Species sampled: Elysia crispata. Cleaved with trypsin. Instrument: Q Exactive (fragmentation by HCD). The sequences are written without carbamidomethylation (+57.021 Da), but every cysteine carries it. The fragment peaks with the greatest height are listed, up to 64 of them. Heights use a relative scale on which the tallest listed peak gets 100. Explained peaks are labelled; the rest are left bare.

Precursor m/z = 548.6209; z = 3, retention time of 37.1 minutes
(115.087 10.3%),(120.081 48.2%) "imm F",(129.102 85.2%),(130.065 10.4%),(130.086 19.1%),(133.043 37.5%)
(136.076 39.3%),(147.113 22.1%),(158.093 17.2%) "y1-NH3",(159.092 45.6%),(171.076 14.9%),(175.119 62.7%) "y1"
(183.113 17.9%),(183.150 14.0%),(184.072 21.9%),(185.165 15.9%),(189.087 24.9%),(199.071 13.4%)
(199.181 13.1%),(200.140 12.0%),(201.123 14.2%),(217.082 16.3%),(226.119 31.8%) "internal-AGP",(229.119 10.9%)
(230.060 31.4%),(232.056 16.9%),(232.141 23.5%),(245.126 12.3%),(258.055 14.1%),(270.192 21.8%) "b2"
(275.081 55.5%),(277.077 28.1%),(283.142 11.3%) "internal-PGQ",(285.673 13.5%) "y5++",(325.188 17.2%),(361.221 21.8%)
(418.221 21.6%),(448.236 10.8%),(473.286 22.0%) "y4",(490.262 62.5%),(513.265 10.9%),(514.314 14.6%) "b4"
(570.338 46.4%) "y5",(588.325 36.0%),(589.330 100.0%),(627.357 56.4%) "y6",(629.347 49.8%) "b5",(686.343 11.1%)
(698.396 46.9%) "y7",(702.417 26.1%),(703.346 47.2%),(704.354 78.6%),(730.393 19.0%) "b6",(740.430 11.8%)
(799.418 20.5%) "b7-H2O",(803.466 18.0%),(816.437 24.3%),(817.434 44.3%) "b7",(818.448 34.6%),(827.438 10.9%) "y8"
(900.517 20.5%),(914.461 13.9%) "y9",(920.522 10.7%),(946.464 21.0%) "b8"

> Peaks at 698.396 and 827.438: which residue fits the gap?
For a gap of 129.042, the match is glutamate (E), with residue mass 129.043.

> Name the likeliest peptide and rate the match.
RIPFDTSEAGPGQLR (0.99)